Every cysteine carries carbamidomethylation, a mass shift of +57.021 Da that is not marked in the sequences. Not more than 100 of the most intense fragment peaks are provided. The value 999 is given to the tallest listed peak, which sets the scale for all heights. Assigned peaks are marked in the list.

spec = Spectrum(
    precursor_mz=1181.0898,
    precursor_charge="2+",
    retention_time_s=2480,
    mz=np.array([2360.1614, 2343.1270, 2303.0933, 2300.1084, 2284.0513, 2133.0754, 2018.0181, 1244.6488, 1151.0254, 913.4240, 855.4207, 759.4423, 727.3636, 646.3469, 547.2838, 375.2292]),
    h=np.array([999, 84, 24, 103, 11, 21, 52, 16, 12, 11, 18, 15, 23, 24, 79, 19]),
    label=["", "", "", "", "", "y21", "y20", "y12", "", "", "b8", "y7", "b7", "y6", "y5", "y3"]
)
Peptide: LNDPSSIQGGFNSGNLLVGDISR with an M+1 precursor
Conf.: likely, 75%
Next best: LN[Deamidated]DPSSIQGGFNSGNLLVGDISR, long shot, 10%
The extra dalton could be deamidation or an isotope peak.
Taxon: Caulobacter vibrioides
Neutral mass: 2360.165 Da (M+1 peak)

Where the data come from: Species: Caulobacter vibrioides NA1000. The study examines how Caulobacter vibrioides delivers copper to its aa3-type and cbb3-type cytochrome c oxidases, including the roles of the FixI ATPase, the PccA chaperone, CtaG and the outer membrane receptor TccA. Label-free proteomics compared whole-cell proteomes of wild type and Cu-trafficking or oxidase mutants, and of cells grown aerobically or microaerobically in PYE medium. The sample: strain: NA1000; material: whole cells. Enzymatic digestion was performed using trypsin. Mass spectrometer: timsTOF Pro.